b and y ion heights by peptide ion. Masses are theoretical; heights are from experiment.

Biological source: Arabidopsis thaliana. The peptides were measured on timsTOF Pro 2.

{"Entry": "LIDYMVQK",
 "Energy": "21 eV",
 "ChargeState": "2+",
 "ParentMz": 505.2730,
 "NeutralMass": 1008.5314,
 "peak_list": [[374.240, 55.8, "y3"], [505.280, 57.5, "y4"], [668.344, 26.1, "y5"], [783.371, 100.0, "y6"], [896.455, 29.2, "y7"]]}

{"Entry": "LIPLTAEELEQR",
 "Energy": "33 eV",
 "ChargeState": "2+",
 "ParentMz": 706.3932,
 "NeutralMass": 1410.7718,
 "peak_list": [[227.175, 84.0, "b2"], [432.220, 51.5, "y3"], [609.397, 56.2, "b6"], [674.347, 18.3, "y5"], [803.389, 64.5, "y6"], [867.482, 39.6, "b8"], [874.427, 50.3, "y7"], [975.474, 100.0, "y8"], [1088.558, 62.1, "y9"], [1185.611, 47.9, "y10"]]}

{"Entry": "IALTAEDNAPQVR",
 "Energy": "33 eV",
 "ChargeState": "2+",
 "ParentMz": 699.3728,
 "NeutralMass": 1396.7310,
 "peak_list": [[399.260, 97.3, "b4"], [470.297, 56.2, "b5"], [499.299, 60.7, "y4"], [684.379, 56.2, "y6"], [799.406, 95.6, "y7"], [828.410, 100.0, "b8"], [899.447, 8.9, "b9"], [928.448, 33.9, "y8"], [999.485, 74.1, "y9"], [1284.654, 79.4, "y12"]]}

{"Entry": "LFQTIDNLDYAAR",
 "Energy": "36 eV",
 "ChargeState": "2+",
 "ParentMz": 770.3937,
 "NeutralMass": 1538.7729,
 "peak_list": [[480.257, 100.0, "y4"], [490.266, 78.4, "b4"], [595.283, 63.2, "y5"], [603.350, 44.8, "b5"], [708.367, 54.4, "y6"], [822.410, 60.0, "y7"], [832.420, 72.0, "b7"], [937.437, 79.2, "y8"], [1050.521, 50.4, "y9"], [1151.569, 82.4, "y10"], [1223.594, 79.2, "b10"], [1426.696, 32.8, "y12"]]}

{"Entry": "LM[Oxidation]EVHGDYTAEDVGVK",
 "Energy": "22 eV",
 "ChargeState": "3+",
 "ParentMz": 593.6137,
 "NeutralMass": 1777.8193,
 "peak_list": [[342.163, 74.7, "b6^2"], [402.271, 75.3, "y4"], [517.298, 54.5, "y5"], [531.732, 100.0, "b9^2"], [646.341, 29.2, "y6"], [689.285, 58.4, "b12^2"], [717.378, 51.7, "y7"], [798.345, 51.1, "b7"], [818.425, 88.8, "y8"], [961.408, 73.0, "b8"], [981.489, 34.8, "y9"], [1153.537, 19.7, "y11"], [1377.563, 48.3, "b12"]]}